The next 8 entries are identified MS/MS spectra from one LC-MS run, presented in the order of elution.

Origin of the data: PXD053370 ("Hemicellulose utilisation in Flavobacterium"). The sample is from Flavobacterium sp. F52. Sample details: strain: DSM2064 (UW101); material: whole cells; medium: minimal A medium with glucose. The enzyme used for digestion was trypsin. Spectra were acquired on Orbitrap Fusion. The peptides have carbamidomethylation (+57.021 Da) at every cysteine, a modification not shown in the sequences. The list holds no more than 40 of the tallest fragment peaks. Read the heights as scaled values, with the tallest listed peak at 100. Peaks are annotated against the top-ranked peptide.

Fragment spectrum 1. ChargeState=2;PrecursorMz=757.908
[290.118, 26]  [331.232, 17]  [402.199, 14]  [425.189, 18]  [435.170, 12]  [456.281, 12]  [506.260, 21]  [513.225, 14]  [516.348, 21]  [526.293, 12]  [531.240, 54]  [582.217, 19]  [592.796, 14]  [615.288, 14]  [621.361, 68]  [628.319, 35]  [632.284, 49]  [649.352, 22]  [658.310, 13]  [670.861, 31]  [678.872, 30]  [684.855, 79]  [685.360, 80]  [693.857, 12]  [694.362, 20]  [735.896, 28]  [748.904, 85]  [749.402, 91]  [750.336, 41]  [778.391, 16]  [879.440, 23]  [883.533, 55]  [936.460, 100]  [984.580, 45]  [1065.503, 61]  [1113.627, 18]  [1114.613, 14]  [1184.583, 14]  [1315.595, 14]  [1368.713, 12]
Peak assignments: y_3 331.232, y_8 883.533, y_9 984.580, y_10 1113.627, y_11^2 621.361, y_12^2 678.872, b_4 402.199, b_5 531.240, b_6 632.284, b_11 1184.583, b_11^2 592.796, b_12^2 628.319, b_13 1368.713, b_13^2 684.855, b_5-H2O 513.225, precursor-H2O^2 748.904, precursor-NH3^2 749.402, b_13^2 iso1 685.360
Putative peptide: TGDKETPARLDAIK
Estimated confidence: firm
Explained intensity: 59%
Bonds covered: 8 of 13
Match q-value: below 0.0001

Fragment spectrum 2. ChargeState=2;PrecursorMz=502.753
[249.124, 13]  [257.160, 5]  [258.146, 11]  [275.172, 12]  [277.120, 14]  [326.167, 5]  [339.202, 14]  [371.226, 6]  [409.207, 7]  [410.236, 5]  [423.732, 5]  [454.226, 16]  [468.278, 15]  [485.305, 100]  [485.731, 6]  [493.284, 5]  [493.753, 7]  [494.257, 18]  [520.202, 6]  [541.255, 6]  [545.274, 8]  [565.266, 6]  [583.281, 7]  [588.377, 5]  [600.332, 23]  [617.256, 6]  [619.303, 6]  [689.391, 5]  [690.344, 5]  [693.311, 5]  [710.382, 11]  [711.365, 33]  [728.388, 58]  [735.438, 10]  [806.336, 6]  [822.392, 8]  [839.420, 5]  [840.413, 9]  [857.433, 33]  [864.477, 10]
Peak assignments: y_2 275.172, y_4 485.305, y_5 600.332, y_6 728.388, y_7 857.433, b_2 277.120, b_4 520.202, b_5 617.256, y_2-H2O 257.160, y_2-NH3 258.146, y_3-NH3 371.226, y_4-NH3 468.278, y_6-H2O 710.382, y_6-NH3 711.365, y_7-H2O 839.420, y_7-NH3 840.413, a_2 249.124, precursor-H2O^2 493.753, internal DPI 326.167, internal PIQ 339.202, internal QDPI 454.226
Putative peptide: FEQDPIQK
Estimated confidence: firm
Explained intensity: 75%
Bonds covered: 6 of 7
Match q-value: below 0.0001

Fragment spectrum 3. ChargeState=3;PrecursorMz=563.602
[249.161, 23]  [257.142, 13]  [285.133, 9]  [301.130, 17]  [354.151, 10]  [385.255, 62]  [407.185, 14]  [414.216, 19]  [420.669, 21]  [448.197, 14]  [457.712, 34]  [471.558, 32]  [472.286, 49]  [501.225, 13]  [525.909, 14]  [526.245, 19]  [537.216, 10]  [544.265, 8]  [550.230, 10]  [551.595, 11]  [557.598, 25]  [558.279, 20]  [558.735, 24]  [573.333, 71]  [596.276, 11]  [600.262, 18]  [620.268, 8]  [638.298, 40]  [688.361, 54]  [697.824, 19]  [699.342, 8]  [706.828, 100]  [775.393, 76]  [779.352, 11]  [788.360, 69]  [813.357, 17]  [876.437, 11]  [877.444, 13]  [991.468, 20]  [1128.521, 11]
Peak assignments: y_3 385.255, y_4 472.286, y_5 573.333, y_6 688.361, y_7 775.393, y_8 876.437, y_9 991.468, y_10 1128.521, y_11^2 638.298, y_12^2 706.828, y_12^3 471.558, y_13^2 788.360, y_13^3 525.909, b_3 414.216, b_6 813.357, b_6^2 407.185, b_7^2 457.712, b_8^2 501.225, b_9^2 558.735, y_12-H2O^2 697.824, y_13-H2O^2 779.352, b_10-H2O^2 600.262, a_2 249.161, precursor-H2O^3 557.598, internal HF 285.133, internal YH 301.130, internal YHF 448.197, internal HFHD 537.216, y_13^3 iso1 526.245
Putative peptide: IYHFHDTSDTSPLR
Estimated confidence: firm
Explained intensity: 87%
Bonds covered: 11 of 13
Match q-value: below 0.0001

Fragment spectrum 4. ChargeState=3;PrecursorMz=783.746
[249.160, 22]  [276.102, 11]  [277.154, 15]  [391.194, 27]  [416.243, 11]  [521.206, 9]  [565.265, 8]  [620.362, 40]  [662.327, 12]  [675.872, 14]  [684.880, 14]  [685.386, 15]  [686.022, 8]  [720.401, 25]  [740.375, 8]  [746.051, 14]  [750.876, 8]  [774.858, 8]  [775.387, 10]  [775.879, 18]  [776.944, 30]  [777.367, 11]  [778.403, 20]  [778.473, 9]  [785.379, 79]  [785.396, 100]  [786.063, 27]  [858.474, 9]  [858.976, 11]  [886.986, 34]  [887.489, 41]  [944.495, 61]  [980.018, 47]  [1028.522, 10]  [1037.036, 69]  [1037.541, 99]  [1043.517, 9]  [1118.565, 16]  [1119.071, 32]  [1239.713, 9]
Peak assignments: y_7 778.473, y_12 1239.713, y_12^2 620.362, y_13^2 684.880, y_14^2 720.401, y_15^2 776.944, y_16^2 858.474, y_17^2 886.986, y_18^2 944.495, y_19^2 980.018, y_20^2 1037.036, y_21^2 1118.565, y_21^3 746.051, b_2 277.154, b_3 391.194, y_13-H2O^2 675.872, y_20-NH3^2 1028.522, b_15-H2O^2 777.367, a_2 249.160, y_13^2 iso1 685.386, y_16^2 iso1 858.976, y_17^2 iso1 887.489, y_20^2 iso1 1037.541, y_21^2 iso1 1119.071
Putative peptide: IYNADGYIAEPHGAVGYLGLKK
Estimated confidence: firm
Explained intensity: 66%
Bonds covered: 11 of 21
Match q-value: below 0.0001

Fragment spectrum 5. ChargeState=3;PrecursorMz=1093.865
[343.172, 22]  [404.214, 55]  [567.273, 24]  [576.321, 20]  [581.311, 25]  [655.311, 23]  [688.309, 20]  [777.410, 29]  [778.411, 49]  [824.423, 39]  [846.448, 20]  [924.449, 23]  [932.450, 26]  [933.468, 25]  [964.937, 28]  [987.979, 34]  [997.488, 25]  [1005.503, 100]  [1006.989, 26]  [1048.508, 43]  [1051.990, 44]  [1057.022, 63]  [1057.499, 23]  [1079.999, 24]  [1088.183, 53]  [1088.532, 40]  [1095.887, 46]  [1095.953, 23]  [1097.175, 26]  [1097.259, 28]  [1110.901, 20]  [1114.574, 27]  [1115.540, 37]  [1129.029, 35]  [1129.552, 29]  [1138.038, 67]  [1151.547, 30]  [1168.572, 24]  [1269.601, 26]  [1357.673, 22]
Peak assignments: y_4 404.214, y_5 567.273, y_7 777.410, y_9 1005.503, y_10 1168.572, y_11 1269.601, y_17^2 987.979, y_18^2 1051.990, b_15^2 824.423, b_17^2 932.450, b_20^2 1138.038, y_10-NH3 1151.547, b_18-NH3^2 997.488, b_20-H2O^2 1129.029, b_20-NH3^2 1129.552, precursor-NH3^3 1088.183
Putative peptide: EILHNTDGVVVQDNLDTFTYPMPLYAEGK
Estimated confidence: good
Explained intensity: 48%
Bonds covered: 10 of 28
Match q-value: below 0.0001

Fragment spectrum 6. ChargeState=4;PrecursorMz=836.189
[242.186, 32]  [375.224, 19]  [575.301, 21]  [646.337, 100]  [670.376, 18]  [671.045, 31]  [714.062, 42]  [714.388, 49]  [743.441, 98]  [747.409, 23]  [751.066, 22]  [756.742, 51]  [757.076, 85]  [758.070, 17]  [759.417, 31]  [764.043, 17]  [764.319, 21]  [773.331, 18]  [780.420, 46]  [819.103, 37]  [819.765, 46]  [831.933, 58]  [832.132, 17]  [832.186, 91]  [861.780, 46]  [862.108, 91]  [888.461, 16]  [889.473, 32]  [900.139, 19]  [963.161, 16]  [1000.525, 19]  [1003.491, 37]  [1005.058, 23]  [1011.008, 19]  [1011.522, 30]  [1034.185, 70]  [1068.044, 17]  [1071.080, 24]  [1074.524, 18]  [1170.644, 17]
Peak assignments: y_3 375.224, y_5 575.301, y_6 646.337, y_7 759.417, y_8 888.461, y_9 1003.491, y_10 1074.524, y_18^2 1011.008, y_27^3 1034.185, b_2 242.186, b_17^2 1005.058, b_17^3 670.376, b_18^3 714.062, b_19^3 756.742, b_20^3 780.420, b_22^3 861.780, precursor-NH3^4 831.933, b_19^3 iso1 757.076, precursor-NH3^4 iso1 832.186, b_22^3 iso1 862.108
Putative peptide: LKTDYVDLFLLHRPSPLMQADEIAEAVEK
Estimated confidence: good
Explained intensity: 61%
Bonds covered: 11 of 28
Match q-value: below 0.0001

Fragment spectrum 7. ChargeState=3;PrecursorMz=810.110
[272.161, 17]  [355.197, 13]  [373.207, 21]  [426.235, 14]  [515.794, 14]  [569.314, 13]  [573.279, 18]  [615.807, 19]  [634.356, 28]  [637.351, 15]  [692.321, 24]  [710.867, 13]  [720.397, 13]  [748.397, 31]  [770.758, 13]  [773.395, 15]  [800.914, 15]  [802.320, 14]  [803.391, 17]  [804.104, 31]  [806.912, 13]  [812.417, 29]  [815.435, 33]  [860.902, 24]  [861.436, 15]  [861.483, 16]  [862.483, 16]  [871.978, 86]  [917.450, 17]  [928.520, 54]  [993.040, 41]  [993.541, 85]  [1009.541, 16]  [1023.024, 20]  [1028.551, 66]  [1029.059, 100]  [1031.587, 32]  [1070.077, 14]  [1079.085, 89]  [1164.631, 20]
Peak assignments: y_12^2 637.351, y_15^2 815.435, y_16^2 871.978, y_17^2 928.520, y_18^2 993.040, y_19^2 1028.551, y_20^2 1079.085, b_3 272.161, b_4 373.207, y_20-H2O^2 1070.077, b_4-H2O 355.197, b_5-H2O 426.235, precursor-H2O^3 804.104, y_18^2 iso1 993.541, y_19^2 iso1 1029.059
Putative peptide: TGLTAEIIEVQGIKELAELGTDK
Estimated confidence: good
Explained intensity: 59%
Bonds covered: 7 of 22
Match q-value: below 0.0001

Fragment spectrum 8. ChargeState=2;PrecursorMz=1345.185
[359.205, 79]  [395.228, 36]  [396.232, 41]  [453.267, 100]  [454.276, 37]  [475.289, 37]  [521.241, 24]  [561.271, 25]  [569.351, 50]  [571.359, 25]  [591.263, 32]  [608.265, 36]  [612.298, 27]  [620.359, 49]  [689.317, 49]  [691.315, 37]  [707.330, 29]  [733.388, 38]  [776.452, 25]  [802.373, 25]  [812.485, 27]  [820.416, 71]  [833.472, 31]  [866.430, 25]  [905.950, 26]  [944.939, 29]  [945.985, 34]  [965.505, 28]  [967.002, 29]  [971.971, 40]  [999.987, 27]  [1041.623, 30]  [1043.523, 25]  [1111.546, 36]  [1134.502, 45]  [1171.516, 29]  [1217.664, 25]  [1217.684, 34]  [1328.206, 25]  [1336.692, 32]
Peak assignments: y_6 620.359, y_8 776.452, y_9 833.472, y_13 1217.664, b_5 521.241, b_6 608.265, b_7 707.330, b_8 820.416, b_11 1111.546, b_7-H2O 689.317, precursor-NH3^2 1336.692
Putative peptide: GTFNTSVLGSFDVFPVTSGGVTTLTGK
Estimated confidence: good
Explained intensity: 28%
Bonds covered: 9 of 26
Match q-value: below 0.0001